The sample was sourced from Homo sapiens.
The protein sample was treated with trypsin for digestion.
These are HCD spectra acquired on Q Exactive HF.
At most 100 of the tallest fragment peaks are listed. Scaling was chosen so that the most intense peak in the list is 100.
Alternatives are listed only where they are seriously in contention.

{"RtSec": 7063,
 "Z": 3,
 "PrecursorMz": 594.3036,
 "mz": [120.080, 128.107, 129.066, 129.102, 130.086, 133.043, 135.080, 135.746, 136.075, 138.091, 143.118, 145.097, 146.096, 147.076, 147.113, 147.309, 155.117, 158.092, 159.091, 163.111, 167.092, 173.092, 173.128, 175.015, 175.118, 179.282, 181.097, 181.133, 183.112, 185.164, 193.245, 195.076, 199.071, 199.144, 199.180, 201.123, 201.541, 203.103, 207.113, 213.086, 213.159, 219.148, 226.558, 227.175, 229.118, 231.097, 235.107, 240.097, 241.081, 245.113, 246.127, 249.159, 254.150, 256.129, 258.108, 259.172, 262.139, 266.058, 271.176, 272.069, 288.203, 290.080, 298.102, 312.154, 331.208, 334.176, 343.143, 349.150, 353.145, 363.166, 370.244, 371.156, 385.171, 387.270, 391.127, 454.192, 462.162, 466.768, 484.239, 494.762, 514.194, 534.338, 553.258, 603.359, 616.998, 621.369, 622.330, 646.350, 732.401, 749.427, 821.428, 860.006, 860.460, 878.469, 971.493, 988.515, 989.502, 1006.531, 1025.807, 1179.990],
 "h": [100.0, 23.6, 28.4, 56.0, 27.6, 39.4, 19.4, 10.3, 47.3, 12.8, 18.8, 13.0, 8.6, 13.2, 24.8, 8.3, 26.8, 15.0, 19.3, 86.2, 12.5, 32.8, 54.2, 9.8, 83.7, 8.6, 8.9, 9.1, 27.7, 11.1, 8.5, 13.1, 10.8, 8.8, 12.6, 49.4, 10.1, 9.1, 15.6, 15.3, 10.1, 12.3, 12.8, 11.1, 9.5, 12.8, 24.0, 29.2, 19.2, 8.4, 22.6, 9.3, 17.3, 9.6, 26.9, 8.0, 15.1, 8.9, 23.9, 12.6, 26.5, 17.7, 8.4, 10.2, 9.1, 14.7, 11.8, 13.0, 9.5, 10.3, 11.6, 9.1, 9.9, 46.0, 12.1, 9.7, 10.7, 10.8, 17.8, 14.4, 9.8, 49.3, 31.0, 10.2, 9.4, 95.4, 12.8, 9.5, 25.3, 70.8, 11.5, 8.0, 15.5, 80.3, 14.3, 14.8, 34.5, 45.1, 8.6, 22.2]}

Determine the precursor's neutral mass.
The calculation (m/z − 1.00728) × 3 returns 1779.889 Da.

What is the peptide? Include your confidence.
VTATEC(cam)IQEQSFVIR 99%

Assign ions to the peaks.
120.080 = immonium F, 133.043 = immonium C(cam), 145.097 = internal TA-CO, 158.092 = y1-NH3, 173.092 = internal TA, 173.128 = a2, 175.118 = y1, 183.112 = b2-H2O, 185.164 = internal VI-CO, 201.123 = b2, 203.103 = internal TE-CO, 207.113 = internal SF-CO, 213.086 = internal TE-H2O, 213.159 = internal VI, 231.097 = internal TE, 235.107 = internal SF, 240.097 = internal QE-H2O, 254.150 = b3-H2O, 258.108 = internal QE, 271.176 = y2-NH3, 272.069 = internal EC(cam)-H2O, 288.203 = y2, 290.080 = internal EC(cam), 334.176 = internal SFV, 363.166 = internal QSF, 370.244 = y3-NH3, 387.270 = y3, 391.127 = internal TEC(cam), 462.162 = internal ATEC(cam), 484.239 = b5-H2O, 494.762 = y8-H2O^2, 534.338 = y4, 603.359 = y5-H2O, 621.369 = y5, 732.401 = y6-NH3, 749.427 = y6, 860.460 = y7-H2O, 878.469 = y7, 988.515 = y8-H2O, 989.502 = y8-NH3, 1006.531 = y8

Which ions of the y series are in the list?
y1, y2, y3, y4, y5, y6, y7 and y8.